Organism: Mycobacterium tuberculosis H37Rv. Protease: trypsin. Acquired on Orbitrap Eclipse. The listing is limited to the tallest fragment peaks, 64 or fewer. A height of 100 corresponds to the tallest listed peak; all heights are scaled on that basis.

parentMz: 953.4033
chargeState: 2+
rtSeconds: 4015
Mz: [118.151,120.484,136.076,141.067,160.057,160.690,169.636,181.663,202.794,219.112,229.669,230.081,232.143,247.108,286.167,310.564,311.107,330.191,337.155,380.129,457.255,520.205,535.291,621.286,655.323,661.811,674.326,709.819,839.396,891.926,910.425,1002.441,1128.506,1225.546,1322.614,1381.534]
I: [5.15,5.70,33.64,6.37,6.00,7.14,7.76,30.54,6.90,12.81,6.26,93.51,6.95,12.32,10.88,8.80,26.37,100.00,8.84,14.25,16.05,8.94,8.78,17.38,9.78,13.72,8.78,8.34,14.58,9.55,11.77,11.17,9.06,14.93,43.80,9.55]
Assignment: YM(ox)SADPPSMAAFNADSSK
Match confidence: 90%
Alternatives: -
Modified residues: oxidation on M2 | Chemical formula: C80H120N20O30S2 | Calculated monoisotopic mass: 1904.7921 Da | Precursor mass error: -0.0 ppm | Share of listed intensity explained: 35% | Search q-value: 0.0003 | Source protein: Uncharacterized protein Rv2576c (Rv2576c, P9WL83) | Protein positions: 68-85 | Organism: Mycobacterium tuberculosis
Assignments: 1322.614: y13 | 136.076: immonium Y | 311.107: b2 | 621.286: y6 | 1225.546: y12 | 839.396: y8 | 380.129: b3-H2O | 661.811: y13²⁺ | 247.108: b2-CH4SO | 910.425: y9 | 1128.506: y11 | 520.205: b5-CH4SO